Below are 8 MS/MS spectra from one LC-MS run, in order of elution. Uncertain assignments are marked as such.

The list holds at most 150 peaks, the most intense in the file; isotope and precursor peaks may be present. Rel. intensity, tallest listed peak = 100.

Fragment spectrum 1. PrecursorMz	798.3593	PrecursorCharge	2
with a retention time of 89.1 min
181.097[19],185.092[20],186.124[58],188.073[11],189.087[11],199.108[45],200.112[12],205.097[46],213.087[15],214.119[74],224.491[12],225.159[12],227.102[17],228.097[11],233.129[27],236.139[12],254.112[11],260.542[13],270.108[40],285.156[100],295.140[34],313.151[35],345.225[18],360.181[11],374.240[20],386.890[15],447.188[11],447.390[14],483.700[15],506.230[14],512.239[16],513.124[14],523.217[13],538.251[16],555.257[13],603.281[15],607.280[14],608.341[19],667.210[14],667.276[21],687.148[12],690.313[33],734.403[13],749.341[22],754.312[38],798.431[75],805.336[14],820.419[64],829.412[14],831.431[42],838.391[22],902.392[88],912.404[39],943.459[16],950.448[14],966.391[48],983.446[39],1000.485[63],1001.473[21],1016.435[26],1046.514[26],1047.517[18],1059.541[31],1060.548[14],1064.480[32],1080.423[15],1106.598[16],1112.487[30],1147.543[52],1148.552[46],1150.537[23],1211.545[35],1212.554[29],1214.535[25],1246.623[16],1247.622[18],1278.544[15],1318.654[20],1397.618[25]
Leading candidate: GFLPTNPDSPM[+15.9949]M[+15.9949]EK - low, 40%; else something else - low, 60%
Observed mass: 1594.704 Da
Marked peaks:
* 205.097 = b(2)
* 483.700 = y(8) 2+
* 506.230 = y(4)-CH4SO
* 603.281 = y(5)-CH4SO
* 667.276 = y(5)
* 690.313 = y(6)-CH4SO
* 754.312 = y(6)
* 805.336 = y(7)-CH4SO
* 902.392 = y(8)-CH4SO
* 912.404 = b(9)-NH3
* 966.391 = y(8)
* 1016.435 = y(9)-CH4SO
* 1080.423 = y(9)
* 1214.535 = y(11)-CH4SO
* 1278.544 = y(11)

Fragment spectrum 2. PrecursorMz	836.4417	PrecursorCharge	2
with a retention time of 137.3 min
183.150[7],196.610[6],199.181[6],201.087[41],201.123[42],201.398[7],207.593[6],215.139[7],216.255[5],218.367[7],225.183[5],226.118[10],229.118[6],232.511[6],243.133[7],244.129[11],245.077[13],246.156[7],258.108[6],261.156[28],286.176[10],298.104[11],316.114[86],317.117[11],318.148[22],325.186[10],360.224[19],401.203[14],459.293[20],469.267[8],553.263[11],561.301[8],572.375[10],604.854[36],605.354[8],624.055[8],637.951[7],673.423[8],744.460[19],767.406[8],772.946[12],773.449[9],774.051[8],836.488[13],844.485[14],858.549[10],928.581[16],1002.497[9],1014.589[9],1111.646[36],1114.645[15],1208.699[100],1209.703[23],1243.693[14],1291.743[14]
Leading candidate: AEDIEGEALATLVVNK - high, 99%
Mass error: -2.3 ppm
Protein match: Chaperonin GroEL (groEL, Q8KF02)
Residues: 251-266
Taxon: Chlorobaculum tepidum
Observed mass: 1670.869 Da
Order taken from the database: A1-E2, G6-E7, A8-L9, N15-K16
Marked peaks:
* 201.087 = b(2)
* 244.129 = y(2)-NH3
* 258.108 = internal-GEA
* 261.156 = y(2)
* 286.176 = internal-LAT
* 298.104 = b(3)-H2O
* 316.114 = b(3)
* 317.117 = b(3) iso1
* 360.224 = y(3)
* 459.293 = y(4)
* 572.375 = y(5)
* 673.423 = y(6)
* 744.460 = y(7)
* 928.581 = y(9)
* 1114.645 = y(11)
* 1243.693 = y(12)

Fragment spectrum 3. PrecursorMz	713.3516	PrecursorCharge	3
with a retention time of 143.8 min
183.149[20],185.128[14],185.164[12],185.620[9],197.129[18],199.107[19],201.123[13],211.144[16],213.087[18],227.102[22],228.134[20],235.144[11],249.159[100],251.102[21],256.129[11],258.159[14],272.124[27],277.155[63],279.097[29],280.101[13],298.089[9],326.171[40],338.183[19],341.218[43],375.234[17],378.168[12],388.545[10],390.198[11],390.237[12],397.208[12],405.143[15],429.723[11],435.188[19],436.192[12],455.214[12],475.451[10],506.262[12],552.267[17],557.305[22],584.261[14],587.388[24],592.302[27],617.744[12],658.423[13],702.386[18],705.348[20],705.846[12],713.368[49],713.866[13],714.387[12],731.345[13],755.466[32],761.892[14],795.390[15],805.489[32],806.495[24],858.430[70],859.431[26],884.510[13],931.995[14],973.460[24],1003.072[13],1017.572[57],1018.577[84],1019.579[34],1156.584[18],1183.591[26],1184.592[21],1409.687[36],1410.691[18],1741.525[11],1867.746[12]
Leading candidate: GVDYVYSTSM[+15.9949]PDFALVTVR as its M+2 isotope - fairly high, 90%
Protein match: AcrB/AcrD/AcrF family protein (CT2047, Q8KAV4)
Residues: 81-99
Taxon: Chlorobaculum tepidum
Observed mass: 2137.033 Da (M+2 peak)
Order taken from the database: G1-D3, V5-M10, P11-D12, L15-V16, T17-R19
Marked peaks:
* 272.124 = b(3)
* 375.234 = y(3)
* 435.188 = b(4)
* 587.388 = y(5)
* 658.423 = y(6)
* 805.489 = y(7)
* 806.495 = y(7) iso1
* 1017.572 = y(9)
* 1018.577 = y(9) iso1
* 1019.579 = y(9) iso2

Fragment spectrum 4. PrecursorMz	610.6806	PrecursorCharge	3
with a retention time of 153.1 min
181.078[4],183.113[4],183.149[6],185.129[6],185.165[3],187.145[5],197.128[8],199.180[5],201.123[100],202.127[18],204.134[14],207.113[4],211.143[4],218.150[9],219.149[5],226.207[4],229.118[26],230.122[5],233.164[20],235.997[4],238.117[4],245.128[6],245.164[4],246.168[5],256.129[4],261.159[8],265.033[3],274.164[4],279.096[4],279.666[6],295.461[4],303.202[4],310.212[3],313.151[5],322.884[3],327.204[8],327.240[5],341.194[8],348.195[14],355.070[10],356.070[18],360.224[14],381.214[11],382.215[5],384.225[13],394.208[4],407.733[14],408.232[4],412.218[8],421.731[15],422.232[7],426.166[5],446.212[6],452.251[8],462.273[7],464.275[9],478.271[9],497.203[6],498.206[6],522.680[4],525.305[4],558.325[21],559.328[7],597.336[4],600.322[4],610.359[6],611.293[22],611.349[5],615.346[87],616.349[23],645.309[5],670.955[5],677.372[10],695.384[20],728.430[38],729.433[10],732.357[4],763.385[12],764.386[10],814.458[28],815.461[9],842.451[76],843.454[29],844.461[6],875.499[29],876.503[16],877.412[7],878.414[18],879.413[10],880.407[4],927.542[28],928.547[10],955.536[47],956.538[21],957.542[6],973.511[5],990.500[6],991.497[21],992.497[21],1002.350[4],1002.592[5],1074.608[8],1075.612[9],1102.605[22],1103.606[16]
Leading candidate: PSRPIGSFIFLGPTGVGK - high, 99%
Mass error: +0.0 ppm
Protein match: ATP-dependent Clp protease, ATP-binding subunit ClpC (clpC, Q8KFX9)
Residues: 556-573
Taxon: Chlorobaculum tepidum
Observed mass: 1829.020 Da
Order taken from the database: P1-R3, P4-S7, P13-T14, G17-K18
Marked peaks:
* 183.149 = internal-PI-CO
* 204.134 = y(2)
* 211.143 = internal-PI
* 233.164 = internal-FI-CO
* 238.117 = internal-GPT-H2O
* 256.129 = internal-GPT
* 261.159 = internal-FI
* 279.666 = y(6) 2+
* 303.202 = y(3)
* 313.151 = internal-GPTG
* 341.194 = b(3)
* 348.195 = b(7) 2+
* 360.224 = y(4)
* 412.218 = internal-PTGVG
* 421.731 = b(8) 2+
* 422.232 = b(8) 2+ iso1
* 478.271 = b(9) 2+
* 558.325 = y(6)
* 559.328 = y(6) iso1
* 597.336 = y(7)-H2O
* 615.346 = y(7)
* 616.349 = y(7) iso1
* 677.372 = b(7)-H2O
* 695.384 = b(7)
* 728.430 = y(8)
* 729.433 = y(8) iso1
* 814.458 = a(8)
* 815.461 = a(8) iso1
* 842.451 = b(8)
* 843.454 = b(8) iso1
* 844.461 = b(8) iso2
* 875.499 = y(9)
* 876.503 = y(9) iso1
* 927.542 = a(9)
* 928.547 = a(9) iso1
* 955.536 = b(9)
* 956.538 = b(9) iso1
* 957.542 = b(9) iso2
* 1074.608 = a(10)
* 1075.612 = a(10) iso1
* 1102.605 = b(10)
* 1103.606 = b(10) iso1

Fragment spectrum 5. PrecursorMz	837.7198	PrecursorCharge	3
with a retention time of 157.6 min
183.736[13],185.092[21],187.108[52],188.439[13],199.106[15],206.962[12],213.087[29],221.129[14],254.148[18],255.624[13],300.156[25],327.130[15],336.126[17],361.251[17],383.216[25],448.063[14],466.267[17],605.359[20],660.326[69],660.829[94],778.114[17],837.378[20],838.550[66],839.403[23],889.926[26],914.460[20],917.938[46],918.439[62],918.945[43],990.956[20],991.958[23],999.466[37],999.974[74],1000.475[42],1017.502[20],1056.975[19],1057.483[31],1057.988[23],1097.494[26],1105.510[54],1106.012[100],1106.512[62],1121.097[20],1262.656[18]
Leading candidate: not identified
Observed mass: 2510.138 Da

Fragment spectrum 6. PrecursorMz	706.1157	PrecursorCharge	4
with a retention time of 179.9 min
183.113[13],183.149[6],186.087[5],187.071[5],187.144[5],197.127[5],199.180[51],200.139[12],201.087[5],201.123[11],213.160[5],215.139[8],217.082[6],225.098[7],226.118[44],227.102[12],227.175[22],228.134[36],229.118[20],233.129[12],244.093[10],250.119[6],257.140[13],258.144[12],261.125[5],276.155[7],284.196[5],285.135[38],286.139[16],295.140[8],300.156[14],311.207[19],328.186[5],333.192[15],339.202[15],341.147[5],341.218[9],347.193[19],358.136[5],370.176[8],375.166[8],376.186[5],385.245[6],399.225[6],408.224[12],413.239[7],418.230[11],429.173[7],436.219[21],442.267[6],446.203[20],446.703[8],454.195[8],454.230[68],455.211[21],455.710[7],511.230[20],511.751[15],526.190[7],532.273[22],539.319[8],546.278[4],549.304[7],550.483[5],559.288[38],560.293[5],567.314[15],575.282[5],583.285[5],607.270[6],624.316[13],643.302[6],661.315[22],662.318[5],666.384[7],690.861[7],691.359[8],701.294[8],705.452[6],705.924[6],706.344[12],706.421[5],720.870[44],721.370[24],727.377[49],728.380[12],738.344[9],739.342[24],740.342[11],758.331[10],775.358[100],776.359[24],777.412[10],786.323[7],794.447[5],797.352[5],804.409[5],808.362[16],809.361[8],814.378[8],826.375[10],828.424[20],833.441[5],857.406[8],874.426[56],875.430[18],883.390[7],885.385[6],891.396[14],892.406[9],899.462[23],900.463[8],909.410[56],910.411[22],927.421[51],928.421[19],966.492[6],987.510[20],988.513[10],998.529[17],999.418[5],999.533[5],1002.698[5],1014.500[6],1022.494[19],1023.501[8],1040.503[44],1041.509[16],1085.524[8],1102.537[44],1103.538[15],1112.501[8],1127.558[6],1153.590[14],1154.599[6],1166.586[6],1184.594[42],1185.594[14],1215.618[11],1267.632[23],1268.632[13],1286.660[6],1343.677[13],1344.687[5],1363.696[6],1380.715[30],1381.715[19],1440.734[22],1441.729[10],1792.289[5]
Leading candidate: HFPELDSTILNLPGAIDLVNENAAEK as its M+1 isotope - high, 99%
Protein match: Bacteriochlorophyllide d C-20 methyltransferase (bchU, Q8KGE0)
Residues: 190-215
Taxon: Chlorobaculum tepidum
Observed mass: 2820.434 Da (M+1 peak)
Order taken from the database: H1-F2, P3-E4, E25-K26
Marked peaks:
* 186.087 = internal-NA
* 187.144 = internal-TI-CO
* 197.127 = internal-TI-H2O
* 199.180 = internal-IL-CO
* 200.139 = internal-LN-CO
* 201.087 = internal-AE
* 201.123 = internal-LD-CO
* 213.160 = internal-LV
* 215.139 = internal-TI
* 226.118 = internal-PGA
* 227.102 = internal-PE
* 227.175 = internal-IL
* 228.134 = internal-LN
* 229.118 = internal-LD
* 244.093 = internal-NE
* 257.140 = a(2)
* 258.144 = y(2)-H2O
* 276.155 = y(2)
* 285.135 = b(2)
* 286.139 = b(2) iso1
* 300.156 = internal-AID
* 328.186 = internal-DLV
* 339.202 = internal-LPGA
* 341.218 = internal-ILN
* 347.193 = y(3)
* 358.136 = internal-NEN
* 370.176 = b(6) 2+
* 413.239 = internal-AIDL
* 418.230 = y(4)
* 429.173 = internal-NENA
* 442.267 = internal-TILN
* 454.230 = internal-PGAID
* 455.211 = b(8)-H2O 2+
* 455.710 = b(8)-H2O 2+ iso1
* 511.230 = b(4)
* 511.751 = b(9)-H2O 2+
* 532.273 = y(5)
* 567.314 = internal-PGAIDL
* 624.316 = b(5)
* 643.302 = y(6)-H2O
* 661.315 = y(6)
* 662.318 = y(6) iso1
* 690.861 = b(12) 2+
* 691.359 = b(12) 2+ iso1
* 720.870 = y(14) 2+
* 721.370 = y(14) 2+ iso1
* 739.342 = b(6)
* 740.342 = b(6) iso1
* 758.331 = y(7)-NH3
* 775.358 = y(7)
* 776.359 = y(7) iso1
* 777.412 = y(15) 2+
* 808.362 = b(7)-H2O
* 809.361 = b(7)-H2O iso1
* 826.375 = b(7)
* 857.406 = y(8)-NH3
* 874.426 = y(8)
* 875.430 = y(8) iso1
* 909.410 = b(8)-H2O
* 910.411 = b(8)-H2O iso1
* 927.421 = b(8)
* 928.421 = b(8) iso1
* 987.510 = y(9)
* 988.513 = y(9) iso1
* 1022.494 = b(9)-H2O
* 1023.501 = b(9)-H2O iso1
* 1040.503 = b(9)
* 1041.509 = b(9) iso1
* 1102.537 = y(10)
* 1103.538 = y(10) iso1
* 1153.590 = b(10)
* 1154.599 = b(10) iso1
* 1215.618 = y(11)
* 1267.632 = b(11)
* 1268.632 = b(11) iso1
* 1286.660 = y(12)
* 1343.677 = y(13)
* 1344.687 = y(13) iso1
* 1363.696 = b(12)-NH3
* 1380.715 = b(12)
* 1381.715 = b(12) iso1
* 1440.734 = y(14)
* 1441.729 = y(14) iso1

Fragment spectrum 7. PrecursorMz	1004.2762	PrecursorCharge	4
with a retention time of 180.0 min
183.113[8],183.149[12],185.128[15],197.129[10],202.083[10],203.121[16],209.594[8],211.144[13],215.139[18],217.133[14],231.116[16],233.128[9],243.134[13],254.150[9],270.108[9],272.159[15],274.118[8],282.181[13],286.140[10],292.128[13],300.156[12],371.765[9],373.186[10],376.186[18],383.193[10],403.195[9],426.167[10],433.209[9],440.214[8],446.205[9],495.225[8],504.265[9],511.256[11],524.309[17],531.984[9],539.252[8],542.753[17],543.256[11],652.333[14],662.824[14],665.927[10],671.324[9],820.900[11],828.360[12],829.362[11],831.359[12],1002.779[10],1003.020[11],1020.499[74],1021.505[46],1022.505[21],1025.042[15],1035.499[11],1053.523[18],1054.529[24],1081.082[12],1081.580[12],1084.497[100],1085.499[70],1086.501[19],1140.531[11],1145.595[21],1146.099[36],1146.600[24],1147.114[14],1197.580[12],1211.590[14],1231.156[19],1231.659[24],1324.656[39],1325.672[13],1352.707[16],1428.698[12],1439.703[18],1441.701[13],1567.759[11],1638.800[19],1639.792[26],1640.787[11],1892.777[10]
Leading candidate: AISITDHDTVTGIDQAKPLALELGLELIPGVEM[+15.9949]SSAYK as its M+2 isotope - fairly high, 90%
Protein match: Polymerase/histidinol phosphatase N-terminal domain-containing protein (CT0328, Q8KFJ8)
Residues: 45-82
Taxon: Chlorobaculum tepidum
Observed mass: 4013.076 Da (M+2 peak)
Order taken from the database: A1-I2, I4-V10, T11-G12, K17-L21, L23-L27, P29-V31, E32-K38
Marked peaks:
* 185.128 = b(2)
* 254.150 = b(3)-H2O
* 272.159 = b(3)
* 282.181 = internal-PLA
* 286.140 = internal-GID
* 300.156 = internal-ELG
* 383.193 = internal-PGVE
* 524.309 = internal-PLALE
* 542.753 = y(10) 2+
* 543.256 = y(10) 2+ iso1
* 831.359 = y(7)
* 1020.499 = y(10)-CH4SO
* 1021.505 = y(10)-CH4SO iso1
* 1022.505 = y(10)-CH4SO iso2
* 1035.499 = b(10)-H2O
* 1053.523 = b(10)
* 1054.529 = b(10) iso1
* 1081.082 = b(21) 2+
* 1081.580 = b(21) 2+ iso1
* 1084.497 = y(10)
* 1085.499 = y(10) iso1
* 1086.501 = y(10) iso2
* 1145.595 = b(22) 2+
* 1146.099 = b(22) 2+ iso1
* 1146.600 = b(22) 2+ iso2
* 1197.580 = y(11)
* 1211.590 = b(12)
* 1324.656 = b(13)
* 1439.703 = b(14)
* 1567.759 = b(15)
* 1638.800 = b(16)
* 1639.792 = b(16) iso1
* 1640.787 = b(16) iso2

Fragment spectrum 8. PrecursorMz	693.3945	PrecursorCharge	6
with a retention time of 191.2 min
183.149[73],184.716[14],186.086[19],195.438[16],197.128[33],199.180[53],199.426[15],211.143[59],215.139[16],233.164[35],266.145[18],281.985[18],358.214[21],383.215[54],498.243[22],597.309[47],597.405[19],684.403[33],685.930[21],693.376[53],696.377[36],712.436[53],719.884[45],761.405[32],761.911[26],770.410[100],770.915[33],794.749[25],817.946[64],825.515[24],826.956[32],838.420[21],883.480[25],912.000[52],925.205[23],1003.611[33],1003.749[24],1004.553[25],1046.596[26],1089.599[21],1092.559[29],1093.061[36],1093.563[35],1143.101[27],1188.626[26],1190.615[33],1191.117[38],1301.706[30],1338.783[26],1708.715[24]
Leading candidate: LIPLFINNIRLEKPLPVYGQGLNVRDWLWVVDHAR as its M+1 isotope - low, 55%; else something else - low, 45%
Observed mass: 4154.323 Da (M+1 peak)
Marked peaks:
* 199.180 = a(2)
* 383.215 = y(3)
* 498.243 = y(4)
* 597.309 = y(5)
* 696.377 = y(6)
* 1092.559 = y(18) 2+
* 1093.061 = y(18) 2+ iso1
* 1093.563 = y(18) 2+ iso2
* 1190.615 = y(20) 2+
* 1191.117 = y(20) 2+ iso1

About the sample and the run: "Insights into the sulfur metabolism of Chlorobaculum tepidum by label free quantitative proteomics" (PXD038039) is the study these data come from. Sample source (organism): Chlorobaculum tepidum TLS. Sample conditions: material: whole cell lysate; time: 40 hours post incubation. The peptides result from digestion with trypsin. Fragmentation by HCD.